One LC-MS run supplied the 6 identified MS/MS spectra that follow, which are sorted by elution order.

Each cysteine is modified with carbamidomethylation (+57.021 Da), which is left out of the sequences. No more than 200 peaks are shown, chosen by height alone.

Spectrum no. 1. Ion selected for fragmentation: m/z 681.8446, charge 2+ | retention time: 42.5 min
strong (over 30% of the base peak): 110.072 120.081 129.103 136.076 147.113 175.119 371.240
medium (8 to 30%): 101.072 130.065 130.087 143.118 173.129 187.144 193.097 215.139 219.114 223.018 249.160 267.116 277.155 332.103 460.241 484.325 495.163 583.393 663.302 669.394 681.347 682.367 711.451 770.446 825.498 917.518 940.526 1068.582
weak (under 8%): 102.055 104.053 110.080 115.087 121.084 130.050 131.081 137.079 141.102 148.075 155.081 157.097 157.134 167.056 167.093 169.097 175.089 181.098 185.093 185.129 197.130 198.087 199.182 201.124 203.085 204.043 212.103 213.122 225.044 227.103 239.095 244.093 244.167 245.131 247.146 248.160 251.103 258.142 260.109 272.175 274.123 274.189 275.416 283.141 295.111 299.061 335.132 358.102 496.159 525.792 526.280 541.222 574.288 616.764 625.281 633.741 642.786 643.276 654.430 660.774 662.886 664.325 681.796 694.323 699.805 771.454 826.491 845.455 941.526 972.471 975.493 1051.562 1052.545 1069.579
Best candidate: YMQDNGAVIPVR
Probability correct: 0.99
Modifications: none; Mass error: -1.1 ppm; Stretches of unproven order: Y1-M2
Ions assigned:
175.12,y1
274.19,y2
371.24,y3
484.33,y4
583.39,y5
654.43,y6
711.45,y7
825.50,y8
940.53,y9
1068.58,y10
295.11,b2
1051.56,y10-NH3
525.79,y10-H2O 2+
526.28,y10-NH3 2+
267.12,a2
101.07,Q immonium
104.05,M immonium
136.08,Y immonium
137.08,Y immonium 13C
941.53,y9 13C
1069.58,y10 13C

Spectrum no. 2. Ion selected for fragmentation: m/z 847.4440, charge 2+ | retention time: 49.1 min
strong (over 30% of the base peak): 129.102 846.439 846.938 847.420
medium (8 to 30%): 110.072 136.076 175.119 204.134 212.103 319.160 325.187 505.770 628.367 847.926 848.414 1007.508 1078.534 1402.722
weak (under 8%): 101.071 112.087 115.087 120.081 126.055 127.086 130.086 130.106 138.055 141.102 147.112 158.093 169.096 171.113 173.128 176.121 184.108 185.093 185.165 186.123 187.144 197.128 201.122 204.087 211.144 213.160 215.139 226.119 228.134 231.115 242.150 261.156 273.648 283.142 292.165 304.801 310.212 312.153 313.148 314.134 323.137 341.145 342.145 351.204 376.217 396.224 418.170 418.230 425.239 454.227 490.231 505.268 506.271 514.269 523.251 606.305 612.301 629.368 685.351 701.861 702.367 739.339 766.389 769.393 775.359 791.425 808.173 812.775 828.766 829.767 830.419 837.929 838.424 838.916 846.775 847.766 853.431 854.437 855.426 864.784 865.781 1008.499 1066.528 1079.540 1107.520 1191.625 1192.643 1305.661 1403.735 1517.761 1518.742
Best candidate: YKPNLASEYPIVDGK
Probability correct: 0.99
Modifications: none; Mass error: +0.7 ppm; Stretches of unproven order: Y1-K2, S7-E8, P10-I11
Ions assigned:
147.11,y1
204.13,y2
319.16,y3
418.23,y4
628.37,y6
791.43,y7
396.22,y7 2+
1007.51,y9
1078.53,y10
1191.63,y11
1305.66,y12
1402.72,y13
701.86,y13 2+
292.17,b2
1066.53,b9
129.10,y1-H2O
130.09,y1-NH3
186.12,y2-H2O
310.21,internal PIV
325.19,internal PNL
425.24,internal PIVD
612.30,internal PNLASE
136.08,Y immonium
130.11,y1-H2O 13C
629.37,y6 13C
702.37,y13 2+ 13C
1079.54,y10 13C
1403.74,y13 13C

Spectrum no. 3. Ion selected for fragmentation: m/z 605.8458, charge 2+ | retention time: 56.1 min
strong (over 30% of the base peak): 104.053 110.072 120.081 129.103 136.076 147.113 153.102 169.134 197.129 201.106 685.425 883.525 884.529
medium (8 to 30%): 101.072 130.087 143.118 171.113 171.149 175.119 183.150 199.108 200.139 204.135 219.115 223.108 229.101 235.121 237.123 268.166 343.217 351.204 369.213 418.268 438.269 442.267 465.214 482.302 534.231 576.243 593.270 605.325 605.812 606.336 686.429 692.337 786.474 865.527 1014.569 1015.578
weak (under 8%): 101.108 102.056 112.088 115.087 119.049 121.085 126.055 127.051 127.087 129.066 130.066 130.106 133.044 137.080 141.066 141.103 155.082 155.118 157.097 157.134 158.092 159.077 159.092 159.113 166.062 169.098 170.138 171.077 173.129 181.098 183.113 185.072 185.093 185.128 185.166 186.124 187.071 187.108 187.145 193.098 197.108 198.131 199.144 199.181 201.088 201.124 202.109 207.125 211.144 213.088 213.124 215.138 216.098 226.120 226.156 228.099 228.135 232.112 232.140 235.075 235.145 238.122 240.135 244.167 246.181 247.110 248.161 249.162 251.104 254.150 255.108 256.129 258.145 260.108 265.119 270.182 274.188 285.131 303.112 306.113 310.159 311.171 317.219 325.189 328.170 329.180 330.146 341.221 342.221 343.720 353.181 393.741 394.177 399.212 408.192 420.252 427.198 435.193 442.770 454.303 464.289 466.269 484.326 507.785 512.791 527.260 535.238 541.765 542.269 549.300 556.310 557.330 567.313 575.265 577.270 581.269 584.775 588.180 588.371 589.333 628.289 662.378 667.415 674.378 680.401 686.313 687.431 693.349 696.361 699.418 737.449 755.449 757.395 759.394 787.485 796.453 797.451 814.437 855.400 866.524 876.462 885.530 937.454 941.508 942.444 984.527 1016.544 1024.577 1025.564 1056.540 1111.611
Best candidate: VPMPTPGLTLGK
Probability correct: 0.99
Modifications: none; Mass error: -1.7 ppm; Stretches of unproven order: G7-L8
Ions assigned:
147.11,y1
204.14,y2
317.22,y3
418.27,y4
588.37,y6
685.43,y7
343.22,y7 2+
786.47,y8
393.74,y8 2+
883.53,y9
442.27,y9 2+
1014.57,y10
507.79,y10 2+
1111.61,y11
556.31,y11 2+
197.13,b2
328.17,b3
129.10,y1-H2O
130.09,y1-NH3
186.12,y2-H2O
187.11,y2-NH3
667.42,y7-H2O
310.16,b3-H2O
876.46,b9-H2O
169.13,a2
256.13,internal TPG
268.17,internal PGL
330.15,internal MPT
353.18,internal PTPG
369.21,internal TPGL
466.27,internal PTPGL
482.30,internal PGLTL
567.31,internal PTPGLT
101.11,K immonium
104.05,M immonium
130.11,y1-H2O 13C
170.14,a2 13C
198.13,b2 13C
343.72,y7 2+ 13C
442.77,y9 2+ 13C
686.43,y7 13C
687.43,y7 13C2
884.53,y9 13C
885.53,y9 13C2
1015.58,y10 13C

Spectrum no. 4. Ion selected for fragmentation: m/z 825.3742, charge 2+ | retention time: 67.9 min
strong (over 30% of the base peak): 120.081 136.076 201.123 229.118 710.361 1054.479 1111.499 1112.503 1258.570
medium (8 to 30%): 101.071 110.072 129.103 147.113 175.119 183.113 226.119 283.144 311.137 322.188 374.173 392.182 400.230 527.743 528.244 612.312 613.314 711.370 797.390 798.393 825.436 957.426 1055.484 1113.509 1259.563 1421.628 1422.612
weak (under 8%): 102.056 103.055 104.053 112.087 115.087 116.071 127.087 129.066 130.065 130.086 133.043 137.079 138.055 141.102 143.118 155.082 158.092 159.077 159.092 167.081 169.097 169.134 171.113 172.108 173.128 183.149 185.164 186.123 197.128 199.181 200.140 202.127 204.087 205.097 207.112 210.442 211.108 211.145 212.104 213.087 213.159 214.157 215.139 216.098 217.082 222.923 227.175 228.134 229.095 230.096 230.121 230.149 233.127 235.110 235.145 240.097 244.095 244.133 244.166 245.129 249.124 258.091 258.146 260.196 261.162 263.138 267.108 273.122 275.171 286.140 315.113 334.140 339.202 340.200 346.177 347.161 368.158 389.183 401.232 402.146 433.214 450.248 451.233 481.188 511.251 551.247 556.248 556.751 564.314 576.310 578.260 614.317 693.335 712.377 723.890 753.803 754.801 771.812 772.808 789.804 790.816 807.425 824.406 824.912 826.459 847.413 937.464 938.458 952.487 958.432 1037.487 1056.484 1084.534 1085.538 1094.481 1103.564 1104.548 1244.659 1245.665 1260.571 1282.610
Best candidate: EVYFGPCSPYQFR
Probability correct: 0.99
Modifications: only the fixed ones; Mass error: -0.3 ppm; Stretches of unproven order: E1-V2, P9-Y10
Ions assigned:
175.12,y1
322.19,y2
450.25,y3
710.36,y5
797.39,y6
957.43,y7
1054.48,y8
527.74,y8 2+
1111.50,y9
1258.57,y10
1421.63,y11
229.12,b2
392.18,b3
158.09,y1-NH3
1094.48,y9-NH3
211.11,b2-H2O
374.17,b3-H2O
578.26,b5-H2O
102.06,a1
201.12,a2
127.09,internal GP-CO
155.08,internal GP
205.10,internal FG
230.10,internal PC-CO
235.15,internal VY-CO
258.09,internal PC
263.14,internal VY
283.14,internal YF-CO
311.14,internal YF
315.11,internal GPC
368.16,internal YFG
389.18,internal PYQ
402.15,internal GPCS
101.07,Q immonium
112.09,R-NH3 immonium
120.08,F immonium
133.04,C(cam) immonium
136.08,Y immonium
137.08,Y immonium 13C
202.13,a2 13C
230.12,b2 13C
528.24,y8 2+ 13C
711.37,y5 13C
712.38,y5 13C2
798.39,y6 13C
958.43,y7 13C
1055.48,y8 13C
1056.48,y8 13C2
1112.50,y9 13C
1113.51,y9 13C2
1259.56,y10 13C
1260.57,y10 13C2

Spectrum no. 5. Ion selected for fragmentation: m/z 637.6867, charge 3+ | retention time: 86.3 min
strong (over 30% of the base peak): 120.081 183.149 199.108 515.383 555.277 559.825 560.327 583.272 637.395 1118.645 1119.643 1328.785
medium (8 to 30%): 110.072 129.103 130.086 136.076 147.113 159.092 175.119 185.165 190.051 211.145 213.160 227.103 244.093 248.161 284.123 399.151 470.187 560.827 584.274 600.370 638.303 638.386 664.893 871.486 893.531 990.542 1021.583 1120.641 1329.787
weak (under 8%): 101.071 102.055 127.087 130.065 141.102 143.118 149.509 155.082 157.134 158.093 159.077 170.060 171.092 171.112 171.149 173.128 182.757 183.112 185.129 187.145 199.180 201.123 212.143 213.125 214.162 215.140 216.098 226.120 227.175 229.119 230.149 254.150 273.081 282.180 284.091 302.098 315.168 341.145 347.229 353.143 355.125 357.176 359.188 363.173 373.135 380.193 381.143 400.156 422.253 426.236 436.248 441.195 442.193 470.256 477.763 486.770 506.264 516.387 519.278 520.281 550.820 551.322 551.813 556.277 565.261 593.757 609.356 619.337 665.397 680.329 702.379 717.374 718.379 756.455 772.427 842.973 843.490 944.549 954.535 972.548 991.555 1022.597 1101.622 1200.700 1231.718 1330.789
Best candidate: PEGDALPIPGAHRPGVVTK
Probability correct: 0.99
Modifications: none; Mass error: +0.5 ppm; Stretches of unproven order: P1-E2, G10-A11, H12-R13, P14-V16
Ions assigned:
147.11,y1
248.16,y2
347.23,y3
600.37,y6
893.53,y8
1021.58,y10
1118.65,y11
559.83,y11 2+
1231.72,y12
1328.79,y13
664.89,y13 2+
842.97,y17 2+
227.10,b2
284.12,b3
399.15,b4
470.19,b5
583.27,b6
680.33,b7
129.10,y1-H2O
130.09,y1-NH3
230.15,y2-H2O
215.14,y4-NH3 2+
1101.62,y11-NH3
550.82,y11-H2O 2+
381.14,b4-H2O
565.26,b6-H2O
199.11,a2
442.19,a5
555.28,a6
127.09,internal PG-CO
155.08,internal PG
157.13,internal AL-CO
173.13,internal VT-CO
183.11,internal VT-H2O
183.15,internal LP-CO
185.13,internal AL
201.12,internal VT
211.15,internal LP
226.12,internal PGA
244.09,internal GDA
254.15,internal PGV
282.18,internal ALP
302.10,internal EGD
357.18,internal GDAL
373.14,internal EGDA
519.28,internal PGAHR
102.06,E immonium
110.07,H immonium
400.16,b4 13C
520.28,internal PGAHR 13C
551.32,y11-H2O 2+ 13C
556.28,a6 13C
560.33,y11 2+ 13C
560.83,y11 2+ 13C2
584.27,b6 13C
665.40,y13 2+ 13C
1119.64,y11 13C
1120.64,y11 13C2
1329.79,y13 13C
1330.79,y13 13C2

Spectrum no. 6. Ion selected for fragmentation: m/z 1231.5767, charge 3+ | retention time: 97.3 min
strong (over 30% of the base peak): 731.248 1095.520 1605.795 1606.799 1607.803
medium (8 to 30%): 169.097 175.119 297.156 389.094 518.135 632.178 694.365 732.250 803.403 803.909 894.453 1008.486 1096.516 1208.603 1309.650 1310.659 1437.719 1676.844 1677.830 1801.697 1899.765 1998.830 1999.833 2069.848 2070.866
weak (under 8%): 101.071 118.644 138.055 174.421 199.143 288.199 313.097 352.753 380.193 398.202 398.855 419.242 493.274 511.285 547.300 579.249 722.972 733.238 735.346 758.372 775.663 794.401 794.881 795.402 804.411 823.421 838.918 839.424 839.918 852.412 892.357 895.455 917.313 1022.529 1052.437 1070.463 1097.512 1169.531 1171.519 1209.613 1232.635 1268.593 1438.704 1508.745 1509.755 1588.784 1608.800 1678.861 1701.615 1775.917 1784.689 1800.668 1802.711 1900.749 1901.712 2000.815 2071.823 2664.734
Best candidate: CNMENVDAMGVHTGDSVVVAPAQTLSNAEFQMLR via the M+1 peak
Probability correct: 0.85
Modifications: only the fixed ones; Stretches of unproven order: C1-V18
Ions assigned:
175.12,y1
288.20,y2
419.24,y3
547.30,y4
694.37,y5
823.42,y6
894.45,y7
1008.49,y8
1095.52,y9
1208.60,y10
1309.65,y11
1437.72,y12
1508.75,y13
1605.80,y14
803.40,y14 2+
1676.84,y15
838.92,y15 2+
1775.92,y16
1588.78,y14-NH3
794.40,y14-H2O 2+
794.88,y14-NH3 2+
1022.53,y19-NH3 2+
389.09,b3-NH3
518.14,b4-NH3
632.18,b5-NH3
731.25,b6-NH3
917.31,b8-NH3
1701.62,b16-NH3
1800.67,b17-NH3
1899.77,b18-NH3
1998.83,b19-NH3
2069.85,b20-NH3
169.10,internal AP
199.14,internal VV
297.16,internal PAQ
398.20,internal PAQT
511.29,internal PAQTL
101.07,Q immonium
732.25,b6-NH3 13C
803.91,y14 2+ 13C
804.41,y14 2+ 13C2
839.42,y15 2+ 13C
839.92,y15 2+ 13C2
895.46,y7 13C
1096.52,y9 13C
1097.51,y9 13C2
1209.61,y10 13C
1310.66,y11 13C
1509.76,y13 13C
1606.80,y14 13C
1607.80,y14 13C2
1608.80,y14 13C3
1999.83,b19-NH3 13C
2070.87,b20-NH3 13C

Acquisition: The sample comes from Homo sapiens. Sample details: material: liver tissue; method: LC-MS/MS, Q Exactive HF. The peptide ions were fragmented by HCD.